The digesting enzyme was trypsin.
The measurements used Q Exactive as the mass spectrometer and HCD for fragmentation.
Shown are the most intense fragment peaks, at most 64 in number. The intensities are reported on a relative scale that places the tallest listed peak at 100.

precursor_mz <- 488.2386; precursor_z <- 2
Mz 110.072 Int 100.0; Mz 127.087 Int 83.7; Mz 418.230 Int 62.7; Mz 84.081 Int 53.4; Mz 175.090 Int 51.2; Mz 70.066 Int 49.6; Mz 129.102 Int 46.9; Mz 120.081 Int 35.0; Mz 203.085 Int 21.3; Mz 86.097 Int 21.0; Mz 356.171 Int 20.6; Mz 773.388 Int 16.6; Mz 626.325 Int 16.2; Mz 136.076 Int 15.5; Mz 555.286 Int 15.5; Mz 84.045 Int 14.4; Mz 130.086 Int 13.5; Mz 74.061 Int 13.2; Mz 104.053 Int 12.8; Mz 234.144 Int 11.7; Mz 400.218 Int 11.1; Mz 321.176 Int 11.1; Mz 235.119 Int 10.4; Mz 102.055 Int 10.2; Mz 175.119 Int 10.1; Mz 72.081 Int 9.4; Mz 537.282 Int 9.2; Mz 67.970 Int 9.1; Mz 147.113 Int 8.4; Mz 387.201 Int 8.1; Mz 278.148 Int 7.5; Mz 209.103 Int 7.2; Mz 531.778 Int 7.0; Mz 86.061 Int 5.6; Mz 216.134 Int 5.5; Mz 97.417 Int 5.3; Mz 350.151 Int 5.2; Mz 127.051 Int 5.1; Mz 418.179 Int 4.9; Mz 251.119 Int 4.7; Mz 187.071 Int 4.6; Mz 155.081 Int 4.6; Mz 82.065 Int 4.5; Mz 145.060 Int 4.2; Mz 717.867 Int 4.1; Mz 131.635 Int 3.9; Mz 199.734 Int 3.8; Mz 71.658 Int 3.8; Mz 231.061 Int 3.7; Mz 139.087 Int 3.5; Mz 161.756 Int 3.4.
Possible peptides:
#1 AMFAHPSSK (confidence 0.99)
Formula: C43H66N12O12S
Calculated monoisotopic mass: 974.4644 Da
Precursor mass error: -1.8 ppm
Share of listed intensity explained: 70%
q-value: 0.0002
Observed mass: 974.463 Da
Order taken from the database: A1-M2
Peak assignments: imm. H (110.072), y4+ (418.230), imm. K-NH3 (84.081), a2+ (175.090), imm. P (70.066), y1-H2O+ (129.102), imm. F (120.081), b2+ (203.085), int FAH (356.171), y7+ (773.388), y6+ (626.325), y5+ (555.286), y1-NH3+ (130.086), imm. M (104.053), y2+ (234.144), y4-H2O+ (400.218), y3+ (321.176), int HP (235.119), y5-H2O+ (537.282), y1+ (147.113), y7++ (387.201), y5++ (278.148), int AH (209.103), y2-H2O+ (216.134), b3+ (350.151)